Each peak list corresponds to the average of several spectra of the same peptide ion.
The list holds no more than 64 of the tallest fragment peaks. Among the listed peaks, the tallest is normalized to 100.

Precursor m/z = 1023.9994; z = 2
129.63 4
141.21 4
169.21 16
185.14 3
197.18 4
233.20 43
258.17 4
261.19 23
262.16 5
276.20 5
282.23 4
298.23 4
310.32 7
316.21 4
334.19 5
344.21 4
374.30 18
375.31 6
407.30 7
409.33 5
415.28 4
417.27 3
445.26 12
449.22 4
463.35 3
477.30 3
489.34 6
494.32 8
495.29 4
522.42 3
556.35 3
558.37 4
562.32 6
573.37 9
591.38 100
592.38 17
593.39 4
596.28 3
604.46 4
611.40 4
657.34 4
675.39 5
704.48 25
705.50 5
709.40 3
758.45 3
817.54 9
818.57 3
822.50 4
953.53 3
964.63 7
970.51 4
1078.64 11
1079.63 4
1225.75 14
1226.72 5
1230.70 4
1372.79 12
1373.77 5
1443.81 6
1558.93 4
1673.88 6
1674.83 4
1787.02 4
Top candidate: M(+15.99)ILDDAFFNFLLPSMEK (0.99)
Mods: oxidation on M1 | Chemical formula: C95H143N19O27S2 | Calculated monoisotopic mass: 2045.9842 Da | Intensity explained: 74% | Bond coverage: 14 of 16 | Residues the ladder does not order: M1-I2, E16-K17
Annotated peaks: a2 at 233.20; y2-18 at 258.17; b2 at 261.19; y2 at 276.20; b3 at 374.30; b3 M+1 at 375.31; y3 at 407.30; y4-17 at 477.30; b4 at 489.34; y4 at 494.32; y4 M+1 at 495.29; y5-18 at 573.37; y5 at 591.38; y5 M+1 at 592.38; b6-18 at 657.34; b6 at 675.39; y6 at 704.48; y6 M+1 at 705.50; y7 at 817.54; y7 M+1 at 818.57; b7 at 822.50; y8 at 964.63; y9 at 1078.64; y9 M+1 at 1079.63; y10 at 1225.75; y10 M+1 at 1226.72; b10 at 1230.70; y11 at 1372.79; y11 M+1 at 1373.77; y12 at 1443.81; y13 at 1558.93; y14 at 1673.88; y14 M+1 at 1674.83; y15 at 1787.02

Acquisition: Source species: Zea mays. Fragmentation method: HCD. MS2 resolution: low (0.5 m/z tolerance).